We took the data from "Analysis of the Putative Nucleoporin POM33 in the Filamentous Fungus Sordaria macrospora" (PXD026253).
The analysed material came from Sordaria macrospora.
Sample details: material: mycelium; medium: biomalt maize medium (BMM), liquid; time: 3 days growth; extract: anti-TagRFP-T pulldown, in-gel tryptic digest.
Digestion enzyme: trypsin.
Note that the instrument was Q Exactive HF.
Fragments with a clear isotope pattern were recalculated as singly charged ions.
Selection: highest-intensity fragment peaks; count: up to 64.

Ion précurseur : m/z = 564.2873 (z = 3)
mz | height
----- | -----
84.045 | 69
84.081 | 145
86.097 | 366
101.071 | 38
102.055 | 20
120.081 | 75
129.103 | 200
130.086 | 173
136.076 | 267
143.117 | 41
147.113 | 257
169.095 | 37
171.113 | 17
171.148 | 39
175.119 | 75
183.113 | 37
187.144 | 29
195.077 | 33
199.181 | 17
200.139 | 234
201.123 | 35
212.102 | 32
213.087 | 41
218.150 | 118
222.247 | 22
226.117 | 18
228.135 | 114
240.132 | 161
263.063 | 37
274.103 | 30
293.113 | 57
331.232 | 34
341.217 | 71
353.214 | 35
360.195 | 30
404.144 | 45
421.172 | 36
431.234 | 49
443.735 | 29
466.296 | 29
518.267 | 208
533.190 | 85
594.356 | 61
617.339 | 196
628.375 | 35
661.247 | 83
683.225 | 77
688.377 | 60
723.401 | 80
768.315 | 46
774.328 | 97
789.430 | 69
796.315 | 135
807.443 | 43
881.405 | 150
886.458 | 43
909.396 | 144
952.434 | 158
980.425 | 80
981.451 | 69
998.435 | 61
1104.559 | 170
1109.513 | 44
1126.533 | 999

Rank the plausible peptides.
NLLTC[Carbamidomethyl]ATQTAVSAANR (high, 99%)

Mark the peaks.
Imm-Q-NH3: 84.045
Imm-L/I: 86.097
Imm-Q: 101.071
y1: 175.119
a2: 200.139
b2: 228.135
b3: 341.217
y3: 360.195
y4: 431.234
y5: 518.267
y6: 617.339
y7: 688.377
y8: 789.430

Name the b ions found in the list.
b2 and b3.

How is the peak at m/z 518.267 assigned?
Peak at m/z 518.267, assigned y5: the last 5 residues (SAANR), charge 1+.

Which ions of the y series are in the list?
y1, y3, y4, y5, y6, y7 and y8.